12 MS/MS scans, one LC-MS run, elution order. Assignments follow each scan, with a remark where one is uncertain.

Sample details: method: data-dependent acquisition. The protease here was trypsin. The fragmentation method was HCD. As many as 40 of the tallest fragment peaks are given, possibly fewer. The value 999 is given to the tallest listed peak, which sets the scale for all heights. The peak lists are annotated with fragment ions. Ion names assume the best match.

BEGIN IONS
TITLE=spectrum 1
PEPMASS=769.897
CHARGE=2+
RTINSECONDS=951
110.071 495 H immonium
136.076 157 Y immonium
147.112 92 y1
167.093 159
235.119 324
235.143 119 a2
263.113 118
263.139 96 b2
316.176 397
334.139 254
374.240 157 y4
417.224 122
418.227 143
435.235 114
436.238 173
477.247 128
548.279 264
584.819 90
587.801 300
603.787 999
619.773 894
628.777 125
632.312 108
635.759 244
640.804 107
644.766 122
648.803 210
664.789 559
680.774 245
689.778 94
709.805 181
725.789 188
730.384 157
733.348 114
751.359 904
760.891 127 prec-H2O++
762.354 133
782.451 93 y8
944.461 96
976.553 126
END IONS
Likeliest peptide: VYYHH[+57.0215]TGHIGGIK (very low); VYYH[+57.0215]HTGHIGGIK (very low)
Localization is not certain.

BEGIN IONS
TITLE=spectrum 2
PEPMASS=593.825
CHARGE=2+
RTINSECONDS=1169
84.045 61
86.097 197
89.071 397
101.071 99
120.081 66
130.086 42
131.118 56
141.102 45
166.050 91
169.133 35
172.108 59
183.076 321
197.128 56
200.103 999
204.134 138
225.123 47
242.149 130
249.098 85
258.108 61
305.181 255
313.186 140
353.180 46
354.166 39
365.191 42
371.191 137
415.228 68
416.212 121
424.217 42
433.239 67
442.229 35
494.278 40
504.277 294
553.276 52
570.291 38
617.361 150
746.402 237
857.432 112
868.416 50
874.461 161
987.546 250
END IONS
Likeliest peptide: not identified

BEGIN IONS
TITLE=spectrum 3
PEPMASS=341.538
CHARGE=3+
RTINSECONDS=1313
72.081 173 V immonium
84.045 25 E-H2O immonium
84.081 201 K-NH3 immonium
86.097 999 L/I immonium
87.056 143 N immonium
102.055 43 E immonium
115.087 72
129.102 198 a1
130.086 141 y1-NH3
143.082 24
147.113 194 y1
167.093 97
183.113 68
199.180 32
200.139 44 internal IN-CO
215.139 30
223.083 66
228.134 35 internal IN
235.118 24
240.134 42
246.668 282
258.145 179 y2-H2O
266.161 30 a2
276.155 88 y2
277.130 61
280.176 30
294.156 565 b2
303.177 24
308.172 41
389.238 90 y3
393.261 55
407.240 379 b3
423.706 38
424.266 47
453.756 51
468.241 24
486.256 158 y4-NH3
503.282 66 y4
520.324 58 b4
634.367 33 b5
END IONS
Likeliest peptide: [+57.0215]-VHIINLEK (low); VH[+57.0215]IINLEK (very low)
Localization is not certain.

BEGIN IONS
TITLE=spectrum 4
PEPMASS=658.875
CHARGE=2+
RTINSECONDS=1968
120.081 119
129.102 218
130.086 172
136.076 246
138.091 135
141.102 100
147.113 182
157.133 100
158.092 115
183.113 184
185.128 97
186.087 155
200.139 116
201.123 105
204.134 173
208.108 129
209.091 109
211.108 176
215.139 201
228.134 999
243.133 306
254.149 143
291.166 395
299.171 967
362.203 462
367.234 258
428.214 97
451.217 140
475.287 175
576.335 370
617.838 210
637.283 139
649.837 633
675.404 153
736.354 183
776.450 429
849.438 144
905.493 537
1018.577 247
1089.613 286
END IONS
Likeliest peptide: not identified

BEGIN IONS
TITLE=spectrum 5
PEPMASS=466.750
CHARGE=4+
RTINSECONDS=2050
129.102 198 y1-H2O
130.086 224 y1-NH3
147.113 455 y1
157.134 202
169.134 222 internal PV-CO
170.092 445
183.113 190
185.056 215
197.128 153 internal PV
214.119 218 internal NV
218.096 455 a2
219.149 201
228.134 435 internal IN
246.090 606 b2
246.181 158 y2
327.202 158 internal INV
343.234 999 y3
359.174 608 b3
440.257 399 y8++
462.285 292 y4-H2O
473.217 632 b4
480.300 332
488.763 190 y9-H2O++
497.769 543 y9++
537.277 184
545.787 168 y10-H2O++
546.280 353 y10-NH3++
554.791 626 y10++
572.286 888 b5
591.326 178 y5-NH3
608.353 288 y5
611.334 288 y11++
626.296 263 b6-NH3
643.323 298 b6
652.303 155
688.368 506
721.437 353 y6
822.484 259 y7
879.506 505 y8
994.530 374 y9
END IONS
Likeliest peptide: NMINVALNN[+0.9840]GTLQHPVK (very high)
Theoretical neutral mass: 1862.9673 Da

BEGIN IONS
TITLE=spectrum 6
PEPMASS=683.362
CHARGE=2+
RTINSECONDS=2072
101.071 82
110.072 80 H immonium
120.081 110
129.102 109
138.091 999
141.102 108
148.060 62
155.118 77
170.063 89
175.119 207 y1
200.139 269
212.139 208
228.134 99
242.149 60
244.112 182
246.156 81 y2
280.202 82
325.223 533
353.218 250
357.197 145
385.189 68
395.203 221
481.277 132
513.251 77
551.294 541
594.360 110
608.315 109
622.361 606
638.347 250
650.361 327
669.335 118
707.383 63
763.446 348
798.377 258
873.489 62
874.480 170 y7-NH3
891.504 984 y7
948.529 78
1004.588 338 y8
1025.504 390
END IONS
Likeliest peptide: METIAKH[+15.9949]RHAR (very low); METIAKHRH[+15.9949]AR (very low)
Localization is not certain.

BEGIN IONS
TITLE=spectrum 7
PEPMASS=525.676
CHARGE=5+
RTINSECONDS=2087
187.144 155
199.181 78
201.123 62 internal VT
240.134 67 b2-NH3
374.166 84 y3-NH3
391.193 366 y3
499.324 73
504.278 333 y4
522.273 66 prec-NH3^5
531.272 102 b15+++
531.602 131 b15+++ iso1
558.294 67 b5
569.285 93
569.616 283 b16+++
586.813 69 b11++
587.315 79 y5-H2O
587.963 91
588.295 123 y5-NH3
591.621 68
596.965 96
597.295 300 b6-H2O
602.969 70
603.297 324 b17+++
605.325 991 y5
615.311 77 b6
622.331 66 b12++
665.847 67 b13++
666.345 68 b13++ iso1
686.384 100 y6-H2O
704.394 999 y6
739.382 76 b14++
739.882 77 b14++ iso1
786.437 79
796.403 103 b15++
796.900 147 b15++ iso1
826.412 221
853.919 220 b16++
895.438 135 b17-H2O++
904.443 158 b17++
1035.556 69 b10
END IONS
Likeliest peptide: KQVSDGVAHIHASFNN[+0.9840]TIVTITDR (low); KQVSDGVAHIHASFN[+0.9840]NTIVTITDR (low)
Localization is not certain.

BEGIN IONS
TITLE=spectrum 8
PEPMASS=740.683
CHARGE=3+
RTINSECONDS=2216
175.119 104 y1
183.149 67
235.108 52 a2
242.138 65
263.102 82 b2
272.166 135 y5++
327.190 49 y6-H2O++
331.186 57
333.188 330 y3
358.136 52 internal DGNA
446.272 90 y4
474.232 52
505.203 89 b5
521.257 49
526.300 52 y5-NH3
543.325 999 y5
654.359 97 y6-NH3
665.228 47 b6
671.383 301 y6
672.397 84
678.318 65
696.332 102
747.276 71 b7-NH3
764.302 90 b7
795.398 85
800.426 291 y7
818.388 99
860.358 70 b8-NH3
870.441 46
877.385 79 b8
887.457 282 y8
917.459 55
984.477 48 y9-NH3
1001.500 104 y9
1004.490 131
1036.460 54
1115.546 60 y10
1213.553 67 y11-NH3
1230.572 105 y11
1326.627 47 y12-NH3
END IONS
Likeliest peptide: FDGNAC[+57.0215]VILN[+0.9840]NNSEQPIGTR (low); FDGNAC[+57.0215]VLLN[+0.9840]NNSEQPIGTR (low); FDGNAC[+57.0215]VILNN[+0.9840]NSEQPIGTR (very low)

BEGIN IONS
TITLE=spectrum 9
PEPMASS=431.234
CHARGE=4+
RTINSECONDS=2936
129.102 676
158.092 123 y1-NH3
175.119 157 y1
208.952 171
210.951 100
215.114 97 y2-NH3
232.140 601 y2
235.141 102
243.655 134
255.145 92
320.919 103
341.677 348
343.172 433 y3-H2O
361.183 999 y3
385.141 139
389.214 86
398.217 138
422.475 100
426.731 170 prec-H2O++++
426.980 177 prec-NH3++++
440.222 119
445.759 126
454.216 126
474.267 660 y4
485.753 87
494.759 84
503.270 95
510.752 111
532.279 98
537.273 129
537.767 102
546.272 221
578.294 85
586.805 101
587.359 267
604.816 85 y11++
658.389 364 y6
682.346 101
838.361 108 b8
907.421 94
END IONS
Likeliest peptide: LKGNTGENLLALLEGR + an aluminium ion in place of three protons (+23.958 Da) (site open) (high)

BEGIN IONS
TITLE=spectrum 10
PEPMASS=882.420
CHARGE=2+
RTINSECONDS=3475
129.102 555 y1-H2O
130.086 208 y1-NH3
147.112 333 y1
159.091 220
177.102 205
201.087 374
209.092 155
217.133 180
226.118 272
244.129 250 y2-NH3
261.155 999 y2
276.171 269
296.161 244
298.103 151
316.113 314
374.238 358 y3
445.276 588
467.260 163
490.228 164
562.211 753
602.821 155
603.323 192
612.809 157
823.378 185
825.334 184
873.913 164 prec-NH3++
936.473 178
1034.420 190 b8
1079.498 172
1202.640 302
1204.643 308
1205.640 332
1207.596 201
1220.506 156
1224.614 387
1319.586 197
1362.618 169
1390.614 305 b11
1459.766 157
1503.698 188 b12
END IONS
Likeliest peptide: H[+57.0215]EDM[+15.9949]YTAINELINK (very low); [+57.0215]-HEDM[+15.9949]YTAINELINK (very low); HE[+57.0215]DM[+15.9949]YTAINELINK (very low); HED[+57.0215]M[+15.9949]YTAINELINK (very low)
Localization is not certain.

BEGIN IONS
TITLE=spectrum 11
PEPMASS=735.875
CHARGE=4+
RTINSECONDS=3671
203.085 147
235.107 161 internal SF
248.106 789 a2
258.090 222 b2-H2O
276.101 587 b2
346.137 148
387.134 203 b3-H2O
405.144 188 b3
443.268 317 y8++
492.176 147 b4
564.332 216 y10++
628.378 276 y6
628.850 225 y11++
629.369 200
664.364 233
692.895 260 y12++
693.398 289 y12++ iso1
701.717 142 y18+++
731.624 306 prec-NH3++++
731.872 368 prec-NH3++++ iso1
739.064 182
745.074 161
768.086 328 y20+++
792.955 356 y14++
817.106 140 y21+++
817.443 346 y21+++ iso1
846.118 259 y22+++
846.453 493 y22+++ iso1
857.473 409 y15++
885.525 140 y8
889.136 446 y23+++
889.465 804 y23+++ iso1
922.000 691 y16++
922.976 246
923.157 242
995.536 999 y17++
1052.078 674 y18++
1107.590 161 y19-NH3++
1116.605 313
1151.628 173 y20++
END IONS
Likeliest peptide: [+43.0058]-MTESFAQLFEESLKEIETRPGSIVR (high)
Theoretical neutral mass: 2939.4699 Da

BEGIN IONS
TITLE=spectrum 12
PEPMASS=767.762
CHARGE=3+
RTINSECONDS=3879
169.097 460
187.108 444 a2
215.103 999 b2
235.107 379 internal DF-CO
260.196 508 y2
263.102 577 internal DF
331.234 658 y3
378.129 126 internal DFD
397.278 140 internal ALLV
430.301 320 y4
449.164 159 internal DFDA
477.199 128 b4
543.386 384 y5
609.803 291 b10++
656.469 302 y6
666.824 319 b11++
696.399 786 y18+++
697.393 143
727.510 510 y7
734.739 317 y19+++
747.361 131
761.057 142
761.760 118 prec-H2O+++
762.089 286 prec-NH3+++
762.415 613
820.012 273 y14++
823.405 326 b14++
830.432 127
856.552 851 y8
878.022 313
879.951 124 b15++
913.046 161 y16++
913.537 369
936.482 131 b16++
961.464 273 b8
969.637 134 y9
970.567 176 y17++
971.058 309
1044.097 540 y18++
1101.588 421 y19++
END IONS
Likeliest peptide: VDFDADK[+57.0215]LKENLEALLVALK (low); VDFDADKLK[+57.0215]ENLEALLVALK (very low); VDFDADKLKE[+57.0215]NLEALLVALK (very low)
Localization is not certain.